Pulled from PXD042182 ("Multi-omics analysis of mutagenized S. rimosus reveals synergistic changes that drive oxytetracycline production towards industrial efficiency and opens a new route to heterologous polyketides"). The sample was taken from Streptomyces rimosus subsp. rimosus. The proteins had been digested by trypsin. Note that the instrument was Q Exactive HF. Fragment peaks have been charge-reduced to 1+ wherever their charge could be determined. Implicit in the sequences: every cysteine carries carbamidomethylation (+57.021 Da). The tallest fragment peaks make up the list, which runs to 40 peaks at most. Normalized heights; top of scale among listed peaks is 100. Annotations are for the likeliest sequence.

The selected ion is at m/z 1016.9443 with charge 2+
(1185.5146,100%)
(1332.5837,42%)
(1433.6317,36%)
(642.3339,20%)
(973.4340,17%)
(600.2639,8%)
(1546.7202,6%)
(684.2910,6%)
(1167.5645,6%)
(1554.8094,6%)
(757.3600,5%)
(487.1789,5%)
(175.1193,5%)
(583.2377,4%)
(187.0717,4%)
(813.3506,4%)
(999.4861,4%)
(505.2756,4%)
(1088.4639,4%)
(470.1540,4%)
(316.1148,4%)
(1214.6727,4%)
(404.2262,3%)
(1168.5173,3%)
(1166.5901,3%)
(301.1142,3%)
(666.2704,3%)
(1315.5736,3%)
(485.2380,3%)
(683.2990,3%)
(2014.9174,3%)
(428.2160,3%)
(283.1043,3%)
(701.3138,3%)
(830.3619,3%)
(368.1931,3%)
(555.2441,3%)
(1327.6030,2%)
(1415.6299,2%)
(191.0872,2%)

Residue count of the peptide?
Its length is 19 residues.

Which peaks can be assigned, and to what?
175.1193 y1+
404.2262 y4+
505.2756 y5+
642.3339 y6+
757.3600 y7+
973.4340 y9+
1088.4639 y10+
1185.5146 y11+
1332.5837 y12+
1433.6317 y13+
1546.7202 y14+
187.0717 b2+
316.1148 b3+
487.1789 b5+
600.2639 b6+
701.3138 b7+
1415.6299 y13-H2O+
470.1540 b5-NH3+
583.2377 b6-NH3+
683.2990 b7-H2O+
684.2910 b7-NH3+
830.3619 b8-H2O+
283.1043 int EGN-H2O
301.1142 int EGN

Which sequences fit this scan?
DAEGNLTFPDSEDHTGTAR
Confidence in the match: secure

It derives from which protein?
DUF1269 domain-containing protein (SRIMR7_24135, A0ABY3Z6V2), residues 45 to 63.